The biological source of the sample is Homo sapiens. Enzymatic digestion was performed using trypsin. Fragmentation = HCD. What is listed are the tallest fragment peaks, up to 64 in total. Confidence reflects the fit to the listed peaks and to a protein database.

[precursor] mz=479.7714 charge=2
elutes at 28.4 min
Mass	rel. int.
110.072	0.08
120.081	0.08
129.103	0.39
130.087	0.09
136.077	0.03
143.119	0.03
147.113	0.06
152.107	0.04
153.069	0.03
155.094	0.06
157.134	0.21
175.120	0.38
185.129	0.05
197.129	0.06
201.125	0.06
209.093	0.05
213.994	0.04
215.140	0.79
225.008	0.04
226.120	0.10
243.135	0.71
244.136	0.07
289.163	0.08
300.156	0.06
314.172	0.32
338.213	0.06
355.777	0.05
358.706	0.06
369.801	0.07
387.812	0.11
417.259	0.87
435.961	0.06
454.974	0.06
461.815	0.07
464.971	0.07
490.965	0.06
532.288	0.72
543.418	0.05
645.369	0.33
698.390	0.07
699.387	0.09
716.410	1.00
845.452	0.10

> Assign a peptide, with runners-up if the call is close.
LEAIDKNR
ID confidence: firm, 99%

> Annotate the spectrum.
ion	m/z
int. AI-CO	157.13
y1	175.12
int. AI	185.13
a2	215.14
b2	243.14
y2	289.16
int. AID	300.16
b3	314.17
y6²⁺	358.71
y3	417.26
y4	532.29
y5	645.37
y6-NH3	699.39
y6	716.41
y7	845.45

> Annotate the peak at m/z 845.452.
Peak m/z 845.452 -> y7: the last 7 residues (EAIDKNR), charge 1+.

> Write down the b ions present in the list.
b2 and b3.

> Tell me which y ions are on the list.
y1, y2, y3, y4, y5, y6 and y7.